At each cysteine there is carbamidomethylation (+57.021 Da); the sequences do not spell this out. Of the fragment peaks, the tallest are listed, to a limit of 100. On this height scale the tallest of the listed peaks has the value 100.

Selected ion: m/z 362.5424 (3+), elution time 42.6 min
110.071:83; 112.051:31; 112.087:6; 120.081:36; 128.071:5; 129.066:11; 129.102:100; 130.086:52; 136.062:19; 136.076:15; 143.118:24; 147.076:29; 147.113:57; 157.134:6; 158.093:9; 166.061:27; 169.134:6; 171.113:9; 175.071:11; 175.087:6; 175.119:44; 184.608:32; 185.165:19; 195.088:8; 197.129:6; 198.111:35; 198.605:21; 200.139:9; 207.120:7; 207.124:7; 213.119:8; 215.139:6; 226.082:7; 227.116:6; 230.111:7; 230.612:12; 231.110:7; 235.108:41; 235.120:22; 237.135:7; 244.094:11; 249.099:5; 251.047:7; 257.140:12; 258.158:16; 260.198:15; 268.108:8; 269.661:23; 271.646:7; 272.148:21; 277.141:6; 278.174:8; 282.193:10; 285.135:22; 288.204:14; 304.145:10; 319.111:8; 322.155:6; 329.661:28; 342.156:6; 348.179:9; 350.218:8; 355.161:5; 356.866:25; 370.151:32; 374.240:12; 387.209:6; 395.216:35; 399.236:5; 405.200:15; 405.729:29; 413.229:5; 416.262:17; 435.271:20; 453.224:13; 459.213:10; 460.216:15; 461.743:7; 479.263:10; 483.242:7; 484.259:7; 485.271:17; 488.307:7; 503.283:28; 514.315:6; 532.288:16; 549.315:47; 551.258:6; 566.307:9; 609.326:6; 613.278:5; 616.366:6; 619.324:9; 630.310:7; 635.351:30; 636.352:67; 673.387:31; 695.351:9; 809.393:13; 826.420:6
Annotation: 147.113 [y1 +K], 260.198 [y2 +L], 374.240 [y3 +N], 503.283 [y4 +E], 616.366 [y5 +L], 673.387 [y6 +G], 405.729 [y7²⁺ +H], 479.263 [y8²⁺ +F], 413.229 [b3 +KFH], 207.120 [b3²⁺], 826.420 [b7], 129.102 [y1-H2O], 130.086 [y1-NH3], 485.271 [y4-H2O], 258.158 [b2-H2O], 395.216 [b3-H2O], 198.111 [b3-H2O²⁺], 198.605 [b3-NH3²⁺], 453.224 [b4-NH3], 227.116 [b4-NH3²⁺], 566.307 [b5-NH3], 695.351 [b6-NH3], 348.179 [b6-NH3²⁺], 809.393 [b7-NH3], 405.200 [b7-NH3²⁺], 461.743 [b8-NH3²⁺], 356.866 [precursor-NH3³⁺], 342.156 [internal FHG], 110.071 [immonium H], 120.081 [immonium F]
Leading candidate: KFHGLENLK
P(correct): 0.99
Molecular formula: C50H80N14O13
Precursor error: +2.2 ppm
Matched intensity: 42%
Protein match: Nicotinate-nucleotide--dimethylbenzimidazole phosphoribosyltransferase (cobT, A0A857DIK5)
Taxon: Dehalobacter restrictus
Measured neutral mass: 1084.605 Da
Specificity: one end was not made by the enzyme
Stretches of unproven order: none

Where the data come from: The sample was taken from Dehalobacter restrictus. Enzymatic digestion was performed using trypsin. MS/MS on Orbitrap Exploris 480, fragmentation by HCD.